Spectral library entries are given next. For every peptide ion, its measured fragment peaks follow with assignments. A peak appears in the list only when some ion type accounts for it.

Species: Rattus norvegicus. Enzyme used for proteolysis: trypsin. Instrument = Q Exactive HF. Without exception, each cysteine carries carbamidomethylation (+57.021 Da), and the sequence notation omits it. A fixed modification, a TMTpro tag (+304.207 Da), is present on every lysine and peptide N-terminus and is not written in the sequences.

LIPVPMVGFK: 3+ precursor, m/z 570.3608
<peaks>
mz:120.081 int:108 imm F
mz:157.097 int:11 int(VG)
mz:169.134 int:27 int(PV-CO)
mz:183.149 int:87 int(IP-CO)
mz:197.129 int:21 int(PV)
mz:201.106 int:263 int(PM-CO)
mz:211.144 int:30 int(IP)
mz:229.101 int:278 int(PM)
mz:294.181 int:14 int(PVP)
mz:305.214 int:69 whole tag
mz:328.168 int:72 int(VPM)
mz:385.190 int:35 int(PMVG)
mz:390.304 int:84 a1
mz:418.299 int:380 b1
mz:451.320 int:374 y1
mz:491.790 int:15 y6(2+)
mz:503.387 int:47 a2
mz:531.383 int:996 b2
mz:598.388 int:334 y2
mz:628.435 int:189 b3
mz:637.399 int:13 y3-H2O
mz:655.410 int:652 y3
mz:699.509 int:161 a4
mz:727.504 int:999 b4
mz:754.479 int:313 y4
mz:824.556 int:21 b5
mz:885.518 int:83 y5
mz:927.605 int:11 a6
mz:955.596 int:63 b6
mz:982.571 int:83 y6
</peaks>
Reliability: very high

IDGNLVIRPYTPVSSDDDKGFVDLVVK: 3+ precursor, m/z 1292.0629
<peaks>
mz:305.214 int:277 whole tag
mz:418.298 int:227 b1
mz:451.320 int:999 y1
mz:533.325 int:515 b2
mz:550.388 int:669 y2
mz:649.457 int:332 y3
mz:762.540 int:839 y4
mz:817.473 int:149 b5
mz:877.568 int:411 y5
mz:916.542 int:225 b6
mz:976.636 int:219 y6
mz:1029.628 int:151 b7
mz:1180.728 int:241 y8
mz:1185.727 int:289 b8
mz:1613.029 int:803 y9
mz:1728.056 int:417 y10
mz:1843.084 int:243 y11
mz:2032.106 int:603 b16
mz:2132.165 int:130 y14
mz:2147.131 int:631 b17
mz:2262.156 int:266 b18
mz:2263.161 int:579 b18+i
mz:2694.449 int:400 b19
</peaks>
Reliability: very high

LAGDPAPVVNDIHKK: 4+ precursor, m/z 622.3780
<peaks>
mz:110.071 int:54 imm H
mz:141.102 int:23 int(PA-CO)
mz:169.097 int:20 int(PA)
mz:169.133 int:117 int(PV-CO)
mz:173.056 int:15 int(GD)
mz:197.128 int:93 int(PV)
mz:244.093 int:24 int(AGD)
mz:296.197 int:29 int(PVV)
mz:305.214 int:43 whole tag
mz:329.145 int:24 int(VND)
mz:390.303 int:20 a1
mz:410.240 int:15 int(PVVN)
mz:418.298 int:114 b1
mz:451.320 int:109 y1
mz:489.335 int:80 b2
mz:525.267 int:56 int(PVVND)
mz:546.357 int:66 b3
mz:570.368 int:10 int(HK)
mz:661.384 int:999 b4
mz:758.436 int:140 b5
mz:801.479 int:91 a6
mz:811.462 int:16 b6-H2O
mz:829.471 int:466 b6
mz:829.522 int:96 y9(2+)
mz:830.017 int:160 y9(2+)+i
mz:865.035 int:19 y10(2+)
mz:883.621 int:143 y2
mz:926.525 int:45 b7
mz:1020.680 int:318 y3
mz:1025.595 int:39 b8
mz:1133.764 int:167 y4
mz:1248.792 int:113 y5
mz:1345.808 int:24 y6-NH3
mz:1362.834 int:315 y6
mz:1444.878 int:20 y7-NH3
mz:1461.903 int:358 y7
mz:1560.971 int:120 y8
mz:1641.000 int:49 y9-NH3
mz:1658.023 int:150 y9
mz:1826.115 int:36 y11
</peaks>
Reliability: very high

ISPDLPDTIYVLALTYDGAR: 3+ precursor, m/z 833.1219
<peaks>
mz:136.076 int:219 imm Y
mz:157.097 int:29 int(SP-CO)
mz:175.119 int:113 y1
mz:183.149 int:36 int(LP-CO)
mz:185.092 int:27 int(SP)
mz:197.129 int:40 int(TI-H2O)
mz:201.123 int:30 int(DL-CO)
mz:211.144 int:29 int(LP)
mz:213.087 int:130 int(PD)
mz:215.139 int:26 int(TI)
mz:229.118 int:25 int(DL)
mz:235.144 int:37 int(YV-CO)
mz:263.139 int:32 int(YV)
mz:296.125 int:326 int(PDT-H2O)
mz:303.178 int:215 y3
mz:305.215 int:68 whole tag
mz:314.135 int:150 int(PDT)
mz:418.206 int:40 y4
mz:418.299 int:122 b1
mz:505.331 int:101 b2
mz:531.291 int:29 y10-NH3(2+)
mz:581.268 int:94 y5
mz:682.316 int:192 y6
mz:717.411 int:345 b4
mz:795.400 int:240 y7
mz:802.499 int:38 a5
mz:830.495 int:999 b5
mz:866.436 int:287 y8
mz:979.521 int:304 y9
mz:1042.574 int:62 b7
mz:1078.590 int:155 y10
mz:1125.613 int:302 b8-H2O
mz:1143.622 int:135 b8
mz:1238.699 int:376 b9-H2O
mz:1241.654 int:242 y11
mz:1354.737 int:31 y12
mz:1419.766 int:64 b10
</peaks>
Reliability: very high

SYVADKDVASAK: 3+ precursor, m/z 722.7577
<peaks>
mz:305.214 int:269 whole tag
mz:392.246 int:233 b1
mz:451.320 int:366 y1
mz:522.357 int:240 y2
mz:527.315 int:58 a2
mz:555.310 int:256 b2
mz:609.389 int:472 y3
mz:626.384 int:97 a3
mz:654.379 int:337 b3
mz:680.427 int:507 y4
mz:725.416 int:209 b4
mz:779.495 int:483 y5
mz:813.952 int:59 b10-H2O(2+)
mz:840.442 int:662 b5
mz:894.522 int:210 y6
mz:1272.745 int:99 b6
mz:1326.824 int:531 y7
mz:1387.772 int:999 b7
mz:1441.854 int:165 y8
mz:1458.846 int:64 a8
mz:1486.841 int:393 b8
mz:1512.890 int:279 y9
mz:1557.877 int:369 b9
mz:1611.956 int:112 y10
mz:1644.910 int:213 b10
mz:1697.934 int:75 b11-H2O
mz:1715.946 int:170 b11
mz:1775.022 int:129 y11
</peaks>
Reliability: very high